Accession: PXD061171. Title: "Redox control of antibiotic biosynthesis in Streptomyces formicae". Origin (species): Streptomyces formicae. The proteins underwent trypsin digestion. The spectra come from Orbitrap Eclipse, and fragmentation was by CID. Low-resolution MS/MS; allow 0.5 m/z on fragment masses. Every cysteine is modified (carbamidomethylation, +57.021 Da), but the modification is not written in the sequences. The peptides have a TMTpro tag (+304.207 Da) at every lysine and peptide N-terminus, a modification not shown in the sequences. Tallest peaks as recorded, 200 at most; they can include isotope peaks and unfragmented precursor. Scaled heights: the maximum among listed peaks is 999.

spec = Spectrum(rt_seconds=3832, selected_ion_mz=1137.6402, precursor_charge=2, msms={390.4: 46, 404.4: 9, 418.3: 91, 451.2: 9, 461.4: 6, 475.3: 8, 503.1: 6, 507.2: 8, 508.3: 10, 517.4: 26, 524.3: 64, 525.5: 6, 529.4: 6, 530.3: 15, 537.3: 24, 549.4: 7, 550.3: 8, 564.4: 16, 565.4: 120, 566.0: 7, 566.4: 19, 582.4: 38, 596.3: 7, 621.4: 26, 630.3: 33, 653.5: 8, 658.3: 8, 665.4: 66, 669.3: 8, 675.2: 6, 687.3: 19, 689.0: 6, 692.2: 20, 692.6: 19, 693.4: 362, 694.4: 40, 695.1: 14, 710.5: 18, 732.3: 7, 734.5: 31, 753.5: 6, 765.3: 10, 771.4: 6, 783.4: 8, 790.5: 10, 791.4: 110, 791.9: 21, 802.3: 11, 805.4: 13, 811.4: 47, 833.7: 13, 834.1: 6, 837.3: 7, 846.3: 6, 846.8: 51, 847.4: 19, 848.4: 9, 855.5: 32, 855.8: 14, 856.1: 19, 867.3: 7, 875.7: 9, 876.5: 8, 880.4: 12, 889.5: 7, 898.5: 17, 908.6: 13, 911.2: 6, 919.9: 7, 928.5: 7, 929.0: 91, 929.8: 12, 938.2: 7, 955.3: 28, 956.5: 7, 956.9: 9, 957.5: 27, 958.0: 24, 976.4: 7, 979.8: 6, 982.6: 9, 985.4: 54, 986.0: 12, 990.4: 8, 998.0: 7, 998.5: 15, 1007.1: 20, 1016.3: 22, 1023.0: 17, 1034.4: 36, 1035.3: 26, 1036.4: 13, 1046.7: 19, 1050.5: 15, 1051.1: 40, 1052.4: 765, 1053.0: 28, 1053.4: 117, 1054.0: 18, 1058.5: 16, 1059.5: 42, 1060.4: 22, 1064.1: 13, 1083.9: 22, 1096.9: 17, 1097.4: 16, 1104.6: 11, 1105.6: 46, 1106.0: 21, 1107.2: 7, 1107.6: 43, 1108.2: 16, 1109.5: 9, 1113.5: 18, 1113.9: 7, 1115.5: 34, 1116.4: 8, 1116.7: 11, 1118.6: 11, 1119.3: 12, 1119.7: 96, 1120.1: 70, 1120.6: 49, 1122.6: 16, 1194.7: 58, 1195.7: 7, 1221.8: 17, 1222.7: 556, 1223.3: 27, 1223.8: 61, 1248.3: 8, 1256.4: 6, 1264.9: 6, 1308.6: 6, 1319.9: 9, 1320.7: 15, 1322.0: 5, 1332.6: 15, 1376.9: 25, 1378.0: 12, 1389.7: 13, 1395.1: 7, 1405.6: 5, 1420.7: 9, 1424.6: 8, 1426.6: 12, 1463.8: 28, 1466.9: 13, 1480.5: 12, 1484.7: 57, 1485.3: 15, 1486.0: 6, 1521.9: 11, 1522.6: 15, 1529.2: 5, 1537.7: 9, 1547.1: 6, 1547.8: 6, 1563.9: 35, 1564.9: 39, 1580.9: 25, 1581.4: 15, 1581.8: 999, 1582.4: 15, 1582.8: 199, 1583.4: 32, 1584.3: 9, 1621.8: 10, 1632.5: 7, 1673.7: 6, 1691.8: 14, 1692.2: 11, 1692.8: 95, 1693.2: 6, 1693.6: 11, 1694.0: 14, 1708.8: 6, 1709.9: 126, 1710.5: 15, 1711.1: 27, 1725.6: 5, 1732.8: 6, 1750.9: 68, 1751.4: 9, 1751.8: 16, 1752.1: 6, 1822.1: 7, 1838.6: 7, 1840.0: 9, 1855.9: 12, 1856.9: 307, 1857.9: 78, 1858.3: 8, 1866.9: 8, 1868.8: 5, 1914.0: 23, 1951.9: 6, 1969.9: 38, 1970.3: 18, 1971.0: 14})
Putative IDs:
  LFQPKPGSTGEYVSR (0.99)
PTMs: only the fixed ones | Monoisotopic mass: 2273.2665 Da | Share of listed intensity explained: 61% | Bonds covered: 11 of 14 | Protein match: Putative secreted protein (KY5_0310c, A0A291Q1F6) | Residues: 724-738 | Protein's organism: Streptomyces formicae | Order taken from the database: G10-E11, V13-R15
Marked peaks: 524.3 is y4; 955.3 is y9; 1052.4 is y10; 1484.7 is y11; 1581.8 is y12; 791.4 is y12^2+; 1709.9 is y13; 855.5 is y13^2+; 1856.9 is y14; 929.0 is y14^2+; 418.3 is b1; 565.4 is b2; 693.4 is b3; 1222.7 is b5; 1376.9 is b7; 1463.8 is b8; 1564.9 is b9; 1750.9 is b11; 1914.0 is b12; 957.5 is b12^2+; 692.2 is y6-H2O; 1034.4 is y10-H2O; 1563.9 is y12-H2O; 1692.8 is y13-NH3; 390.4 is a1; 537.3 is a2; 665.4 is a3; 1194.7 is a5; 694.4 is b3 M+1; 1035.3 is y10-H2O M+1; 1378.0 is b7 M+1; 1857.9 is y14 M+1